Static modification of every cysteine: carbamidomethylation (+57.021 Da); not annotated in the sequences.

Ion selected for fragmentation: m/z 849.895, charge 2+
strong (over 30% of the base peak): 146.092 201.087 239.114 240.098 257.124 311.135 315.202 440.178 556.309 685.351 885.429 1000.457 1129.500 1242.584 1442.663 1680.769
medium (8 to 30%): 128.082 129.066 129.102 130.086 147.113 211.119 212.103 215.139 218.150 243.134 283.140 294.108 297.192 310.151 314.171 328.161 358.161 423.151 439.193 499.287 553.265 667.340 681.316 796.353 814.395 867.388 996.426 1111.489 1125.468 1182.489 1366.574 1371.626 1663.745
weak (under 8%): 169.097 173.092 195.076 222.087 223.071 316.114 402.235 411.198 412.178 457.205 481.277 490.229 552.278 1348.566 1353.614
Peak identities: y1-18 (129.102), y1-17 (130.086), y1 (147.113), internal PA (169.097), internal AE-28 (173.092), internal AE (201.087), internal EL-28 (215.139), y2 (218.150), b2-18 (239.114), b2-17 (240.098), internal EL (243.134), b2 (257.124), y3-18 (297.192), b3-18 (310.151), b3-17 (311.135), internal AEL (314.171), y3 (315.202), internal EDA (316.114), b3 (328.161), internal LED (358.161), y4 (402.235), b4-18 (439.193), b4-17 (440.178), b4 (457.205), y5-18 (481.277), y5 (499.287), b5-18 (552.278), b5-17 (553.265), y6 (556.309), y7-18 (667.340), b6-18 (681.316), y7 (685.351), b7-18 (796.353), y8 (814.395), b8-18 (867.388), y9 (885.429), b9-18 (996.426), y10 (1000.457), y11-18 (1111.489), b10-18 (1125.468), y11 (1129.500), b11-18 (1182.489), y12 (1242.584), y13-18 (1353.614), b13-18 (1366.574), y13 (1371.626), y14 (1442.663)
Best match: QQAELEDAEEGPSPAK
ID confidence: very high
PTMs: none
Formula: C70H111N19O30
Calculated mass: 1697.7744 Da
Matched intensity: 82%
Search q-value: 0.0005
Measured neutral mass: 1697.775 Da

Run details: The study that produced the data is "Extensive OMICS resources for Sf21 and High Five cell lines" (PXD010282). The study covers Spodoptera frugiperda and Trichoplusia ni. The sample: strain: Sf21; material: cells; extract: tryptic peptides, high pH reversed-phase prefractionated; method: MaxQuant Andromeda peak list, HCD FTMS. The digest was prepared with trypsin. Fragment m/z values are singly charged equivalents where a charge could be assigned, and as recorded otherwise.